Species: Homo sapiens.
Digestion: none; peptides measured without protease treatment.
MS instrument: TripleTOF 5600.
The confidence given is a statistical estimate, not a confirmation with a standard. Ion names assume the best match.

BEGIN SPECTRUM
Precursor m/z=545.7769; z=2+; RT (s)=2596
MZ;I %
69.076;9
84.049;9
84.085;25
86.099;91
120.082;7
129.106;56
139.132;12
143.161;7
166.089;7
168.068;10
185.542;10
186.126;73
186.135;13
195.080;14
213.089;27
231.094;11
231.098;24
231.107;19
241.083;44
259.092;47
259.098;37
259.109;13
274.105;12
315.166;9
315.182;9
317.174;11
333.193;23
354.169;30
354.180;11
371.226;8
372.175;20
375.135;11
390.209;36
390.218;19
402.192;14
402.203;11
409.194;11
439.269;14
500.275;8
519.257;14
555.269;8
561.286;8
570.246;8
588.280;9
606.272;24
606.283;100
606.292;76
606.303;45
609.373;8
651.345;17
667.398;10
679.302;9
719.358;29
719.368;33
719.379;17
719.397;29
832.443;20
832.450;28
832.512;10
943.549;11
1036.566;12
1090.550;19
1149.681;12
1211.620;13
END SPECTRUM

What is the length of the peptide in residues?
It has 9 residues.

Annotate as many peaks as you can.
y(2) +KW 333.193
y(3) +G 390.218
y(4) +E 519.257
y(5) +S 606.292
y(6) +I 719.368
y(7) +L 832.450
b(2) +EE 259.092
b(3) +L 372.175
y(2)-H2O 315.182
y(5)-H2O 588.280
b(2)-H2O 241.083
b(3)-H2O 354.169
a(2) 231.098
int. SEG 274.105
int. EGK 315.166
imm. L/I 86.099

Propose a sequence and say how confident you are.
EELISEGKW
How sure: very high, 99%
Alternative assignments: -

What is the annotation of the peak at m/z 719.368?
The ion y(6) accounts for m/z 719.368: the last 6 residues (ISEGKW), charge 1+.